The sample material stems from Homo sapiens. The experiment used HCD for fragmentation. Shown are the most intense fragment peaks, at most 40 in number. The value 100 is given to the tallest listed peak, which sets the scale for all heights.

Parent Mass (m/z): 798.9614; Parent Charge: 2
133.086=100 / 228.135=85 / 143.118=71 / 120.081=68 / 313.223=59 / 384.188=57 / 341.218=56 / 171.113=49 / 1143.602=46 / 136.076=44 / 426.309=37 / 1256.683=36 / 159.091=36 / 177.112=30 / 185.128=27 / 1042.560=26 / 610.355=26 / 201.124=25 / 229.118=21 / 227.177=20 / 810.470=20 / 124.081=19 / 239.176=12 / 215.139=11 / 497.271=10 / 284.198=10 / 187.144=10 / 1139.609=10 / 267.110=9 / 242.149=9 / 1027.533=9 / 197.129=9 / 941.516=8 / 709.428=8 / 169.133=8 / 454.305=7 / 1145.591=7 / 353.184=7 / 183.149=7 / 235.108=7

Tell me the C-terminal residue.
Valine, symbol V.

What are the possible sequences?
GLGILTTMTVLLHEV
How sure: 99%
Close rivals: none close

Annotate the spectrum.
a2	143.12
b2	171.11
LT-CO internal	187.14
LT-H2O internal	197.13
TV internal	201.12
LT internal	215.14
IL internal	227.18
b3	228.14
y2-H2O	229.12
HE internal	267.11
LGI internal	284.20
a4	313.22
b4	341.22
y3	384.19
a5	426.31
b5	454.31
y4	497.27
y5	610.36
y6	709.43
y7	810.47
y8	941.52
y9	1042.56
y10	1143.60
y11	1256.68

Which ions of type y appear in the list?
y3, y4, y5, y6, y7, y8, y9, y10 and y11.